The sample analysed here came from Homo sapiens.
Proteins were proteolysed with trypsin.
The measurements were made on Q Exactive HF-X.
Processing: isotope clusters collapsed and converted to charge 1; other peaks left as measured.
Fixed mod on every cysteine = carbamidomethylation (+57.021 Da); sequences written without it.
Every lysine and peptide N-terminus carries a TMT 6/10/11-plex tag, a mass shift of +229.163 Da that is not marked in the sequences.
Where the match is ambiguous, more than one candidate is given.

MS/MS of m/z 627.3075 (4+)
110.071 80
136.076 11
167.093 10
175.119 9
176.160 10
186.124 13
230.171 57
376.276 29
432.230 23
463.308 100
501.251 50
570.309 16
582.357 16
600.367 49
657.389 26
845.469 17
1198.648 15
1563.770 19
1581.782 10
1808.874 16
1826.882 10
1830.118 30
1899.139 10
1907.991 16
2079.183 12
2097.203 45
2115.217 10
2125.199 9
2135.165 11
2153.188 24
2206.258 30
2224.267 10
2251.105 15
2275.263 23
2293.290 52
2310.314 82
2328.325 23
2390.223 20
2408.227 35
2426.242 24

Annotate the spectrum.
y1 +K (376.28), y2 +S (463.31), y3 +H (600.37), y4 +G (657.39), y6 +ST (845.47), y13 (1907.99), b2 +SD (432.23), y3-18 (582.36), b3-98 (501.25), b7-98 (1198.65), b10-98 (1563.77), b13-98 (1808.87), H immonium (110.07), Y immonium (136.08), cleaved tag (230.17)

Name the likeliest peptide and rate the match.
SDS[+79.9663]PENKYSDSTGHSK - secure, 98%